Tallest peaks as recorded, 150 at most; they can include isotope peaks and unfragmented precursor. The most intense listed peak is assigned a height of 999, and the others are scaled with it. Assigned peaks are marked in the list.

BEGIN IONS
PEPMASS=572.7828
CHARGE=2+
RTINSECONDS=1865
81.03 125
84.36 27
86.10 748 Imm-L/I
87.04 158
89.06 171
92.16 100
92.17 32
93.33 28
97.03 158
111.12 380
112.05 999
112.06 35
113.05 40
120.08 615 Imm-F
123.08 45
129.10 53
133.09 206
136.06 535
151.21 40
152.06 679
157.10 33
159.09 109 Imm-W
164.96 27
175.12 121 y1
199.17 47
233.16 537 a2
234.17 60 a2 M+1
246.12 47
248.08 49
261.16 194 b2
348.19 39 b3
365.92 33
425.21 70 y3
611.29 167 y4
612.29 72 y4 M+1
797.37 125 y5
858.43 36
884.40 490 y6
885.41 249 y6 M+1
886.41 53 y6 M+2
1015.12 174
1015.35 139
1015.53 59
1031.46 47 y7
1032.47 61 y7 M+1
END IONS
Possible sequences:
  LFSWWSYR: 99%
Modifications: none
Calculated monoisotopic mass: 1143.5502 Da
Bonds covered: 6 of 7
Measured neutral mass: 1143.551 Da
Order not fixed by the main ion series: S6-Y7

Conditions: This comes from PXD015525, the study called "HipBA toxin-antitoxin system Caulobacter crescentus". Origin (species): Caulobacter vibrioides NA1000. The sample: strain: NA1000; material: cells; genotype: wild type; time: exponential phase; medium: PYE; extract: SCX fraction, IMAC phosphopeptide enrichment. Protease: trypsin. Acquired on Q Exactive with HCD.